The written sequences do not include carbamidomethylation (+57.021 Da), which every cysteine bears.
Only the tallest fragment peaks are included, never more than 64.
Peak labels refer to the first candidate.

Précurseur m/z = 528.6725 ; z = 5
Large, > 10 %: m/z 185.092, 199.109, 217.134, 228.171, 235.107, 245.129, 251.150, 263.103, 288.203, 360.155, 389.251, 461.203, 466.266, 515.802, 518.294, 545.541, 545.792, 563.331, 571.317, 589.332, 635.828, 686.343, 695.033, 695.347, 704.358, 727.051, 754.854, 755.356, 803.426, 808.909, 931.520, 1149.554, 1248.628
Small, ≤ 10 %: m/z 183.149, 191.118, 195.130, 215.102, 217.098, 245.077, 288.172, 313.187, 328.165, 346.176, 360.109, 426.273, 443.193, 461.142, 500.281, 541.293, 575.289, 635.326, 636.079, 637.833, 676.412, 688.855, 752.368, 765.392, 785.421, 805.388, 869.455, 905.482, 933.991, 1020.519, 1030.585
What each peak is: 288.203 y2 +LR | 389.251 y3 +T | 195.130 y3++ | 518.294 y4 +E | 589.332 y5 +A | 704.358 y6 +D | 803.426 y7 +V | 931.520 y8 +K | 466.266 y8++ | 1030.585 y9 +V | 515.802 y9++ | 637.833 y11++ +DE | 695.347 y12++ +D | 752.368 y13++ +N | 808.909 y14++ +L | 933.991 y16++ +LH | 727.051 y19+++ +PSK | 765.392 y20+++ +D | 199.109 b2 +TP | 346.176 b3 +F | 461.203 b4 +D | 500.281 y4-H2O | 571.317 y5-H2O | 686.343 y6-H2O | 785.421 y7-H2O | 328.165 b3-H2O | 443.193 b4-H2O | 185.092 internal PS | 215.102 internal VD | 217.134 internal PF-CO | 228.171 internal VK | 235.107 internal FD-CO | 245.077 internal DE | 245.129 internal PF | 251.150 internal LH | 263.103 internal FD | 313.187 internal PSK | 360.155 internal PFD | 426.273 internal PSKL | 563.331 internal PSKLH | 676.412 internal PSKLHL
Putative IDs: {"TPFDPSKLHLNDDEVKVDAETLR": "99%"}
Precursor error: +0.9 ppm
Share of listed intensity explained: 83%
Source protein: Uncharacterized protein (LtaPh_2719700, A0A640KKQ5)
Location: 624-646
Protein's organism: Leishmania tarentolae
Stretches of unproven order: T1-P2, P5-K7, L8-H9, D13-E14, L22-R23

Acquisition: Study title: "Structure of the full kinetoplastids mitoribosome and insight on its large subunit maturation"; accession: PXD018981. The study covers Leishmania tarentolae and Trypanosoma cruzi cruzi. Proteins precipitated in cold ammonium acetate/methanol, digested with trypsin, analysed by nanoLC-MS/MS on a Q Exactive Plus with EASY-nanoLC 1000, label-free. Peptides were generated by digestion with trypsin.